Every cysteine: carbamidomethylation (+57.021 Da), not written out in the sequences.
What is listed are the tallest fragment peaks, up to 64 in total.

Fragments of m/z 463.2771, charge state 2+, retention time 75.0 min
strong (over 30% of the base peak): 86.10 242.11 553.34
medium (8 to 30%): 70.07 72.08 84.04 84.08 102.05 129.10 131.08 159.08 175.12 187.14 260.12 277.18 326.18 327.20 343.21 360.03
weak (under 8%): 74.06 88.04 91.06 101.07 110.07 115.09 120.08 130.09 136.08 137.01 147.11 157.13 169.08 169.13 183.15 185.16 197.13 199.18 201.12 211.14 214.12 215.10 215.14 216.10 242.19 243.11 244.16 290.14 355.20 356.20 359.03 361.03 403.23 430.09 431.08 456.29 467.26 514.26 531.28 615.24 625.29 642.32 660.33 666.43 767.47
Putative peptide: SATLPLPAR
ID confidence: confident
Modified residues: none; Calculated monoisotopic mass: 924.5393 Da; Error: +0.4 ppm; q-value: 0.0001; Neutral mass: 924.540 Da
Assigned peaks: 175.12 y1; 343.21 y3; 456.29 y4; 553.34 y5; 277.18 y5²⁺; 666.43 y6; 767.47 y7; 159.08 b2; 260.12 b3; 326.18 y3-NH3; 242.11 b3-H2O; 355.20 b4-H2O; 131.08 a2; 183.15 internal LP-CO; 187.14 internal TL-CO; 197.13 internal TL-H2O; 211.14 internal LP; 215.14 internal TL; 70.07 imm P; 74.06 imm T; 86.10 imm L/I

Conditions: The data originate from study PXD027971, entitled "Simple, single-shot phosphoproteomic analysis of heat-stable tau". Species listed for the study: Macaca mulatta and Rattus norvegicus. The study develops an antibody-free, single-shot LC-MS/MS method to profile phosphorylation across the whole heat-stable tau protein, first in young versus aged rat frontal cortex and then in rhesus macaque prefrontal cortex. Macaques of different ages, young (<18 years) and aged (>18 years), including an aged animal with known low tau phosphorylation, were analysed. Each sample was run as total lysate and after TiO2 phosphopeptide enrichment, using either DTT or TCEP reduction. Proteins were cut into peptides with trypsin. Spectrometer: Q Exactive.